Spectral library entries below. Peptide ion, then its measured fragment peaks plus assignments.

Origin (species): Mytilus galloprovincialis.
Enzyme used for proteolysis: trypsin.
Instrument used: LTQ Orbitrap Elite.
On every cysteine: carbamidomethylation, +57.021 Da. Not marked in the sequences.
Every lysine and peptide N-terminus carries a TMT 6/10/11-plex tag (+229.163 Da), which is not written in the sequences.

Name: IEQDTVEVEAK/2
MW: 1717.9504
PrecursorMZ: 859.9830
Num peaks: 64
136.076 22
153.513 10
164.342 8
175.119 19
187.739 8
188.160 8
213.160 10
226.130 13
230.170 64 intact tag
251.248 100
255.261 78
257.255 60
261.269 89
315.259 21 a1
319.565 9
326.361 8
334.772 8
343.255 13 b1
349.312 8
376.275 16 y1
376.702 8
410.825 11
447.314 22 y2
451.841 9
472.298 18 b2
507.404 9
557.618 9
566.910 10
576.356 22 y3
593.722 9
632.302 11
645.450 11
647.364 10
675.361 17
675.426 14 y4
715.382 38 b4
718.404 12
743.574 11
816.430 24 b5
840.366 28
890.446 12
915.502 17 b6
916.492 10
1005.578 11
1044.540 24 b7
1052.517 34
1111.711 16
1143.609 14 b8
1148.508 12
1167.843 13
1255.839 13
1272.650 20 b9
1284.128 13
1301.877 13
1339.535 13
1346.416 13
1363.708 13
1376.709 15 y10
1444.453 14
1544.808 15
1550.687 15
1561.828 17
1562.820 32
1564.841 16
Est. probability: 99%

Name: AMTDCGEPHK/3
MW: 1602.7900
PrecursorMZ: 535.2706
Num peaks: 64
102.054 16 imm(E)
106.710 4
110.071 32 imm(H)
120.080 4
133.043 12 imm(C(cam))
136.075 10
166.061 7
175.119 13
185.055 5
188.160 4
207.124 8
230.170 53 intact tag
235.120 6
251.248 100
253.242 69
253.254 10
255.248 7
255.261 64
257.255 61
259.261 9
261.268 77
286.102 7
301.208 13 b1
321.003 4
330.268 4
376.276 79 y1
393.255 4
393.532 4
413.215 4
429.087 5
432.248 27 b2
444.279 4
507.319 4
513.334 57 y2
515.280 6 b3-H2O
523.317 7
533.297 16 b3
550.326 4
576.704 4
580.394 4
585.841 4
610.388 50 y3
648.323 76 b4
678.652 5
724.329 5
770.292 5
780.356 13 a5
808.351 20 b5
837.371 10
839.377 6
850.706 5
865.372 43 b6
911.452 10
914.421 9
934.468 5
938.894 5
966.420 30 a7
994.411 22 b7
1007.052 5
1123.023 8
1257.973 9
1324.059 6
1457.586 7
1526.453 6
Est. probability: 99%

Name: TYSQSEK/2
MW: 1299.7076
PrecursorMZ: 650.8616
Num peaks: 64
132.141 3
136.076 3 imm(Y)
158.130 2
173.150 4
176.160 3
186.154 2
188.160 7
229.167 2
230.170 54 intact tag
251.247 98
253.241 97
255.249 8
257.255 100
261.268 95
287.191 2
303.222 10 a1
331.218 18 b1
349.305 5
376.275 15 y1
444.275 2
455.072 2
466.285 6 a2
472.249 2
494.280 8 b2
502.982 2
505.318 7 y2
553.317 3 a3
581.313 7 b3
586.341 5
592.348 17 y3
598.339 4
599.250 2
681.377 5 a4
703.381 4 y4-NH3
709.371 11 b4
714.948 2
720.408 6 y4
757.882 2
758.713 2
768.410 3 a5
796.402 6 b5
801.473 2
807.441 19 y5
849.622 2
858.540 2
887.462 2
897.453 4 a6
911.608 2
925.442 8 b6
935.590 2
942.477 3
943.458 6
970.501 26 y6
1007.628 2
1054.525 3
1071.551 16
1100.575 3
1101.560 3
1125.569 7
1127.570 9
1142.584 40
1144.590 65
1242.934 2
1300.710 7 p
Est. probability: 99%

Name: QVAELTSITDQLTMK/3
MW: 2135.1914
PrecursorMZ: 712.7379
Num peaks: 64
101.070 4 imm(Q)
102.055 2 imm(E)
133.060 2
171.076 5 internal-TS-H2O
173.128 5
189.086 3 internal-TS
197.128 4 internal-LT-H2O
215.139 4 internal-LT
217.082 7 internal-TD
230.170 18 intact tag
234.109 4
244.093 6 internal-DQ
253.242 13
255.261 38
257.255 19
259.274 10
261.268 29
266.149 3
284.160 4
308.161 2
312.156 2
345.141 4 internal-TDQ
358.229 11 b1
376.275 36 y1
429.303 3 a2
457.296 16 b2
500.339 2 a3
507.316 37 y2
528.334 26 b3
590.352 2 y3-H2O
608.363 80 y3
629.383 8 a4
657.377 100 b4
721.448 28 y4
723.443 2
742.468 5 a5
770.461 44 b5
827.480 3
832.477 12 y5-NH3
843.510 4 a6
849.504 8 y5
853.499 14 b6-H2O
871.508 33 b6
886.516 2
922.520 8
930.541 3 a7
940.530 45 b7-H2O
958.540 35 b7
960.536 3
964.536 12 y6
1048.555 3 y7-NH3
1053.616 6 b8-H2O
1065.582 12 y7
1071.620 7 b8
1287.682 7
1289.704 2
1409.963 2
1488.912 4
1538.343 2
1677.630 2
1823.339 2
1824.707 2
1856.145 2
1939.774 2
Est. probability: 99%

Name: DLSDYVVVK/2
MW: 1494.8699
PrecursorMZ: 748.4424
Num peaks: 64
108.786 3
110.071 11
136.076 9 imm(Y)
143.274 3
147.175 3
186.153 4
191.118 3
219.152 3
230.170 46 intact tag
236.446 3
239.488 3
251.248 81
251.844 3
253.242 70
257.255 76
261.269 100
273.213 4
286.502 3
290.393 3
299.527 3
320.662 4
326.997 4
327.584 4
345.197 20 b1
348.764 4
376.276 24 y1
408.466 5
430.288 7 a2
444.205 4
446.650 4
458.282 7 b2
475.344 8 y2
520.797 4
536.300 4
545.316 10 b3
574.412 9 y3
607.539 4
616.367 4
641.185 5
646.473 7
660.340 58 b4
673.481 8 y4
675.922 4
696.461 4
726.279 5
795.410 6 a5
823.404 41 b5
836.540 11 y5
886.133 5
894.480 10 a6
922.471 43 b6
974.554 5
993.544 7 a7
1021.533 19 b7
1024.154 5
1038.596 6 y7
1130.869 7
1152.687 7
1196.210 6
1291.570 7
1337.753 13
1338.743 40
1340.744 9
1341.747 11
Est. probability: 99%

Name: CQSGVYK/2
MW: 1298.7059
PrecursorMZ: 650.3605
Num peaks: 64
103.290 2
110.072 3
112.049 2
151.051 2
165.890 2
176.469 2
177.027 2
188.160 3
193.273 2
199.991 3
225.839 2
226.276 2
230.170 35 intact tag
232.964 2
253.241 81
257.254 60
261.268 100
279.042 2
311.582 2
340.830 2
362.206 7 a1
376.274 9 y1
386.272 2
390.201 6 b1
454.424 3
518.259 5 b2
528.109 2
539.337 13 y2
542.732 3
552.414 3
577.297 4 a3
605.291 6 b3
610.263 3
626.747 3
638.406 6 y3
662.312 8 b4
664.679 3
666.452 2
695.430 8 y4
698.440 6
723.514 3
733.382 14 a5
752.878 3
753.669 3
761.380 19 b5
781.344 3
782.363 3
782.460 13 y5
888.025 3
893.487 3 y6-NH3
910.519 8 y6
924.437 3 b6
934.658 3
951.950 4
1047.963 3
1070.549 8
1097.168 4
1130.501 4
1135.021 4
1141.582 49
1143.581 10
1144.594 37
1216.991 4
1303.601 4
Est. probability: 99%